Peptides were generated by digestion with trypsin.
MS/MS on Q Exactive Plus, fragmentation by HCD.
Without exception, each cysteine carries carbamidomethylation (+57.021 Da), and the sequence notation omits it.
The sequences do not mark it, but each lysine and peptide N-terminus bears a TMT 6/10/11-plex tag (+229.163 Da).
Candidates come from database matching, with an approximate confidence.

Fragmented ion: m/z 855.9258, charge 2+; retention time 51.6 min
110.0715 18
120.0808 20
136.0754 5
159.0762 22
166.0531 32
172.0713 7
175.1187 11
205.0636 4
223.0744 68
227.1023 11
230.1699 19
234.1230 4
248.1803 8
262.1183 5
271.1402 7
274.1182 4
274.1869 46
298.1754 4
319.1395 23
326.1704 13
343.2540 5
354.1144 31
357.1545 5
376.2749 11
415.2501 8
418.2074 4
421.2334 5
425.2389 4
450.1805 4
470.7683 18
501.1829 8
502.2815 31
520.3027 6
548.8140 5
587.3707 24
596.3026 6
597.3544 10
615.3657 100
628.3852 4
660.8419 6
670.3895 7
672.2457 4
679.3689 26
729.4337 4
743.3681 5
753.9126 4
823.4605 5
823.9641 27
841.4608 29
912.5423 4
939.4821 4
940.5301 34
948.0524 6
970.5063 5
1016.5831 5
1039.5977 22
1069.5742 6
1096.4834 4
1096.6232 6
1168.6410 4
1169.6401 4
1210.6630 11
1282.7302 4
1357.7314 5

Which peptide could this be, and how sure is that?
{"GQSIPEVVGNFMGM[+15.9949]": "99%"}

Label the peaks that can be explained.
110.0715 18 n/a
120.0808 20 F immonium
136.0754 5 n/a
159.0762 22 y2-CH4SO
166.0531 32 y1
172.0713 7 int(GN)
175.1187 11 n/a
205.0636 4 y2-H2O
223.0744 68 y2
227.1023 11 int(PE)
230.1699 19 whole tag
234.1230 4 int(NF-CO)
248.1803 8 n/a
262.1183 5 int(NF)
271.1402 7 int(VGN)
274.1182 4 n/a
274.1869 46 n/a
298.1754 4 int(SIP)
319.1395 23 int(GNF)
326.1704 13 int(PEV)
343.2540 5 n/a
354.1144 31 y3
357.1545 5 n/a
376.2749 11 n/a
415.2501 8 b2
418.2074 4 int(VGNF)
421.2334 5 n/a
425.2389 4 int(PEVV)
450.1805 4 int(GNFM)
470.7683 18 n/a
501.1829 8 y4
502.2815 31 b3
520.3027 6 n/a
548.8140 5 n/a
587.3707 24 a4
596.3026 6 int(PEVVGN)
597.3544 10 b4-H2O
615.3657 100 b4
628.3852 4 n/a
660.8419 6 n/a
670.3895 7 n/a
672.2457 4 y6
679.3689 26 n/a
729.4337 4 n/a
743.3681 5 n/a
753.9126 4 n/a
823.4605 5 n/a
823.9641 27 n/a
841.4608 29 b6
912.5423 4 n/a
939.4821 4 n/a
940.5301 34 b7
948.0524 6 n/a
970.5063 5 n/a
1016.5831 5 n/a
1039.5977 22 b8
1069.5742 6 n/a
1096.4834 4 y10
1096.6232 6 b9
1168.6410 4 n/a
1169.6401 4 n/a
1210.6630 11 b10
1282.7302 4 n/a
1357.7314 5 b11